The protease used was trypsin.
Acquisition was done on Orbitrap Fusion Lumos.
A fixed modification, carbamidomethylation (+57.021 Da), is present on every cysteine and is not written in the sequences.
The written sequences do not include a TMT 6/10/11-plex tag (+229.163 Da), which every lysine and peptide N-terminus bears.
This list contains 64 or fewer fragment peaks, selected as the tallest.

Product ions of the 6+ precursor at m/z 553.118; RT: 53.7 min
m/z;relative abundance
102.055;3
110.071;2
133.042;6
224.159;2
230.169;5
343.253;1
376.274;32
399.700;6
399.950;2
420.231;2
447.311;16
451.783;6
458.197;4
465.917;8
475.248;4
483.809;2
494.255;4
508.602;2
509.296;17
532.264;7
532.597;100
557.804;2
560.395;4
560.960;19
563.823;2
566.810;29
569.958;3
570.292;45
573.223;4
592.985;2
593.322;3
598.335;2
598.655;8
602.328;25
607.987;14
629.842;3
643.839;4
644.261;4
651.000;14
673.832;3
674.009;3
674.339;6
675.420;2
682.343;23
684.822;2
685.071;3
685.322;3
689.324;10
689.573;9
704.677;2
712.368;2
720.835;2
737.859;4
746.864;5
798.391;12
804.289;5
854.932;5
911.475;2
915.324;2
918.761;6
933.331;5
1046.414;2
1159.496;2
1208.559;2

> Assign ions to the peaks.
376.274: y1 +K
447.311: y2 +A
224.159: y2^2+
560.395: y3 +L
675.420: y4 +D
451.783: y6^2+ +RA
509.296: y7^2+ +D
566.810: y8^2+ +D
602.328: y9^2+ +A
682.343: y10^2+ +C
746.864: y11^2+ +E
343.253: b1 +I
483.809: b4^2+ +HKE
563.823: b5^2+ +C
643.839: b6^2+ +C
712.368: b7^2+ +H
475.248: b7^3+
494.255: b8^3+ +G
798.391: b9^2+ +D
532.597: b9^3+
854.932: b10^2+ +L
570.292: b10^3+
911.475: b11^2+ +L
607.987: b11^3+
651.000: b12^3+ +E
918.761: b19^3+
557.804: y8-18^2+
593.322: y9-18^2+
673.832: y10-17^2+
737.859: y11-18^2+
458.197: int. ADDR
102.055: imm(E)
110.071: imm(H)
133.042: imm(C(cam))
230.169: tag ion

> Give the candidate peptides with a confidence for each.
- IHKECCHGDLLECADDRADLAK (0.99)

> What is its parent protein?
Albumin (ALB, P49064), residues 265 to 286.

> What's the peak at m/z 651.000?
m/z 651.000 is due to b12^3+, that is, the first 12 residues (IHKECCHGDLLE), charge 3+.